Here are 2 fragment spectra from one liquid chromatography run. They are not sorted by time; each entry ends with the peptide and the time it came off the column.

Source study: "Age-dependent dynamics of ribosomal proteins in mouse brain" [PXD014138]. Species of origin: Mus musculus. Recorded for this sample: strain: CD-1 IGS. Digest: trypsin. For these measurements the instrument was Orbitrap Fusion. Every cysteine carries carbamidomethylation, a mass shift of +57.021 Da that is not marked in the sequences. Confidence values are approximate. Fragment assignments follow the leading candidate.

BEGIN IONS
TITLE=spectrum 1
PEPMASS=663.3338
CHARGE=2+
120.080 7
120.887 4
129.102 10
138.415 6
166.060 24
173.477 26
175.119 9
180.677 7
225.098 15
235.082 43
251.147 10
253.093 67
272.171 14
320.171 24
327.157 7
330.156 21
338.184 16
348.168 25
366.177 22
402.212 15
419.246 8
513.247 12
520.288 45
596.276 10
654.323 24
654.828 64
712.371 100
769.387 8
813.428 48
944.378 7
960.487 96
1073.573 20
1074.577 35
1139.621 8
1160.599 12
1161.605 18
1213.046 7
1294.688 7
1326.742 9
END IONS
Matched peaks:
  120.080 imm(F)
  166.060 b_1
  175.119 y_1
  225.098 a_2
  235.082 b_2-H2O
  253.093 b_2
  272.171 y_2
  338.184 a_3
  348.168 b_3-H2O
  366.177 b_3
  513.247 b_4
  596.276 b_5-H2O
  654.323 precursor-H2O^2
  654.828 precursor-NH3^2
  712.371 y_6
  813.428 y_7
  960.487 y_8
  1073.573 y_9
  1160.599 y_10
Likeliest peptide: [+27.9949]-HSIFTPQTNPR, probability 90%
Retention time: 48.7 min

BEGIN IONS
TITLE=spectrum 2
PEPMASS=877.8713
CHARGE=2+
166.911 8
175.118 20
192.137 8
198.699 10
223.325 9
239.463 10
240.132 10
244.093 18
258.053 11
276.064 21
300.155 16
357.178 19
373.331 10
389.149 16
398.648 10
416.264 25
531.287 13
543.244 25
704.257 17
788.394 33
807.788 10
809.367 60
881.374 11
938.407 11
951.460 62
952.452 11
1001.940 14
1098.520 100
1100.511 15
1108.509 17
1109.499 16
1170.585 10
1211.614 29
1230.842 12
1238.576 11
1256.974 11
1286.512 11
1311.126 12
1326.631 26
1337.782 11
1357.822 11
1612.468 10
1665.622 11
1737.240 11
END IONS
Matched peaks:
  175.118 y_1
  258.053 b_2-H2O
  276.064 b_2
  300.155 internal-EGL
  389.149 b_3
  704.257 b_6
  809.367 y_6
  938.407 y_7
  1108.509 y_9
  1286.512 b_11-H2O
Likeliest peptide: [+27.9949]-SCLEEGLEPTCFER, probability 90%
Retention time: 70.1 min